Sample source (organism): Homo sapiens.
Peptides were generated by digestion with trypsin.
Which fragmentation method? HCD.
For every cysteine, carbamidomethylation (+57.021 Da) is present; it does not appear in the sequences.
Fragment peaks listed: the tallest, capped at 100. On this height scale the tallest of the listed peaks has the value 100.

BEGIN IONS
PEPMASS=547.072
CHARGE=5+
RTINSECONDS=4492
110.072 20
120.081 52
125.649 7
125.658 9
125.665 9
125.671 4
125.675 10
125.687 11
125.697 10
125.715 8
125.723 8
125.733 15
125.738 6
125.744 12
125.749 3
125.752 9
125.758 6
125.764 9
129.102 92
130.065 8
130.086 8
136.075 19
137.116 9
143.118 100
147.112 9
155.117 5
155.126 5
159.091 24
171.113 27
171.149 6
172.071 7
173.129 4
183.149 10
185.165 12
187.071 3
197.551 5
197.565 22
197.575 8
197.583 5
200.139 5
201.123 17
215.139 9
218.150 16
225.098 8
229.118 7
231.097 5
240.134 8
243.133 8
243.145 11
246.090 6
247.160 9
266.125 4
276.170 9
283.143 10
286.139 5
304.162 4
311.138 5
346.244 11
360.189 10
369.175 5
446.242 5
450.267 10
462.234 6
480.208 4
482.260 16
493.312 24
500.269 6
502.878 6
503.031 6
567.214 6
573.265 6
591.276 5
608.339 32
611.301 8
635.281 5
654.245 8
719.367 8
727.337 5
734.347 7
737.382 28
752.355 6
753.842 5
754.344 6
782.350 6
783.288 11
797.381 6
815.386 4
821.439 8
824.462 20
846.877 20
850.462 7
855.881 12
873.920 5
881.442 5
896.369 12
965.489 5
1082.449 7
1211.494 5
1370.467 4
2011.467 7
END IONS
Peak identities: y1 +K at 147.112, y2 +A at 218.150, y3 +K at 346.244, y4 +F at 493.312, y4^2 at 247.160, y5 +D at 608.339, y6 +E at 737.382, y7 +I at 850.462, y8 +D at 965.489, y13^2 at 752.355, b2 +AV at 171.113, y1-H2O at 129.102, y1-NH3 at 130.086, y2-H2O at 200.139, y2-NH3 at 201.123, y6-H2O at 719.367, y6-H2O^2 at 360.189, a2 at 143.118, internal DFKA at 462.234, internal EEKI at 500.269, immonium H at 110.072, immonium F at 120.081, immonium W at 159.091
Candidates:
* AVEEKIEWLESHQDADIEDFKAK with an M+1 precursor (good, 90%)
Elemental formula: C121H184N30O42 | Calculated monoisotopic mass: 2729.3184 Da | Explained intensity: 46% | Bond coverage: 10 of 22 | Taxon: Homo sapiens | Measured neutral mass: 2730.324 Da (M+1 peak) | Order taken from the database: A1-V2, E3-E10, S11-A15